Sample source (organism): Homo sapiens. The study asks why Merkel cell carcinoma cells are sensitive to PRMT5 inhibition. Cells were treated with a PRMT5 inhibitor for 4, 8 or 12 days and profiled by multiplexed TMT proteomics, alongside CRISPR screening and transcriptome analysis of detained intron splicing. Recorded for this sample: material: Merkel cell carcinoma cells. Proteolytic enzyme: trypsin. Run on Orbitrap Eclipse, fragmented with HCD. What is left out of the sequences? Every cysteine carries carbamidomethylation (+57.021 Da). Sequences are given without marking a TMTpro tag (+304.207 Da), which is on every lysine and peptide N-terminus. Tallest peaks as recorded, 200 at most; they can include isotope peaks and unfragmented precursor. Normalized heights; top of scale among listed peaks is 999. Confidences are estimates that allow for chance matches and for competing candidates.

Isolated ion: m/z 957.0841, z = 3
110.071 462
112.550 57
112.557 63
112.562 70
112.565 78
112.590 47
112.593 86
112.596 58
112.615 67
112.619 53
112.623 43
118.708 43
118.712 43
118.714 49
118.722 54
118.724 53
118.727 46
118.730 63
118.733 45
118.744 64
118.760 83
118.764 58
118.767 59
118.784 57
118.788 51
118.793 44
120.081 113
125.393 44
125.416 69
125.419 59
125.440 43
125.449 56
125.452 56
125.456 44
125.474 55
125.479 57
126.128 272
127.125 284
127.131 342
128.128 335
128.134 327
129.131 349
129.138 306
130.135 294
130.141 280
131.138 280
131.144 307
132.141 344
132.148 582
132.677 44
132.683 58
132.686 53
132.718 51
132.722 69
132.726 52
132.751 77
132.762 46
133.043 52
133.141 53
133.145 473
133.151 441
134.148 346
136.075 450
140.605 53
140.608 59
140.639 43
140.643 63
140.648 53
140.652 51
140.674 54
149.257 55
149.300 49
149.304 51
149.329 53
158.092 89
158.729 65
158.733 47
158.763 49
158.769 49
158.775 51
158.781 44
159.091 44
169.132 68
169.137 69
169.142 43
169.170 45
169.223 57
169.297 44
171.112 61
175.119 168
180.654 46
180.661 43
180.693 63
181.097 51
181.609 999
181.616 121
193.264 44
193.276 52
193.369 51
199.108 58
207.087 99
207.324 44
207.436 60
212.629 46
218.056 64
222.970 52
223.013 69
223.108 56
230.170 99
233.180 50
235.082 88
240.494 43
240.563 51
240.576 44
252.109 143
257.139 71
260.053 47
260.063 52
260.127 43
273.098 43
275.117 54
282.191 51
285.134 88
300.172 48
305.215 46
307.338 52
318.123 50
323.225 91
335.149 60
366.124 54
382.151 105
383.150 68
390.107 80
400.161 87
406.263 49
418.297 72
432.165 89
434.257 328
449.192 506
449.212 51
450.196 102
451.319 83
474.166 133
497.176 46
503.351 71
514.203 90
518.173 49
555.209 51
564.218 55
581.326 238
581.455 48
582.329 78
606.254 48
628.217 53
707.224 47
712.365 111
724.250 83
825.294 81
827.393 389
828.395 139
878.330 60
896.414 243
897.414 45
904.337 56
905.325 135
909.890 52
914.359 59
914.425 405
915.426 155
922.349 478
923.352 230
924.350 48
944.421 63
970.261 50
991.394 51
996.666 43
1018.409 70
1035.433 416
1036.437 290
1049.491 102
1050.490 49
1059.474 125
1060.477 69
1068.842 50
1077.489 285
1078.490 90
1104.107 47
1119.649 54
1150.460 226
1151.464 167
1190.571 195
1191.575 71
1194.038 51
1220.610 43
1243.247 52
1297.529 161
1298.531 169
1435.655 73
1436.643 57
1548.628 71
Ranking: {"EFMDSYLMNHFDLPTCDNCR": "99%"}
Elemental formula: C116[13C]7H182N30[15N]2O39S4
Calculated mass: 2868.2300 Da
Precursor error: +0.2 ppm
Cleavages seen: 19 of 19
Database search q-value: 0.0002
Precursor neutral mass: 2868.230 Da
Order taken from the database: none
Labelled peaks: y1 (175.119) | y2 (335.149) | y3 (449.192) | y4 (564.218) | y5 (724.250) | y6 (825.294) | y7 (922.349) | y8 (1035.433) | y9 (1150.460) | y10 (1297.529) | y12 (1548.628) | b1 (434.257) | b2 (581.326) | b3 (712.365) | b4 (827.393) | b5 (914.425) | b6 (1077.489) | b7 (1190.571) | b9 (1435.655) | y1-NH3 (158.092) | y2-NH3 (318.123) | y3-NH3 (432.165) | y5-NH3 (707.224) | y7-H2O (904.337) | y7-NH3 (905.325) | y8-NH3 (1018.409) | b5-H2O (896.414) | b6-H2O (1059.474) | a1 (406.263) | a6 (1049.491) | int. PT-CO (171.112) | int. PT-H2O (181.097) | int. PT (199.108) | int. NH (252.109) | int. HF-CO (257.139) | int. HF (285.134) | int. MNH (383.150) | int. CDN (390.107) | int. HFD (400.161) | int. PTCD (474.166) | int. NHFD (514.203) | Imm-H (110.071) | Imm-F (120.081) | Imm-C(cam) (133.043) | Imm-Y (136.075) | intact tag (305.215) | reporter (126.128) | reporter (127.125) | reporter (127.131) | reporter (128.128) | reporter (128.134) | reporter (129.131) | reporter (129.138) | reporter (130.135) | reporter (130.141) | reporter (131.138) | reporter (131.144) | reporter (132.141) | reporter (132.148) | reporter (133.141) | reporter (133.145) | reporter (133.151) | reporter (134.148) | y3 13C (450.196) | b2 13C (582.329) | b4 13C (828.395) | b5-H2O 13C (897.414) | b5 13C (915.426) | y7 13C (923.352) | y7 13C2 (924.350) | y8 13C (1036.437) | a6 13C (1050.490) | b6-H2O 13C (1060.477) | b6 13C (1078.490) | y9 13C (1151.464) | b7 13C (1191.575) | y10 13C (1298.531)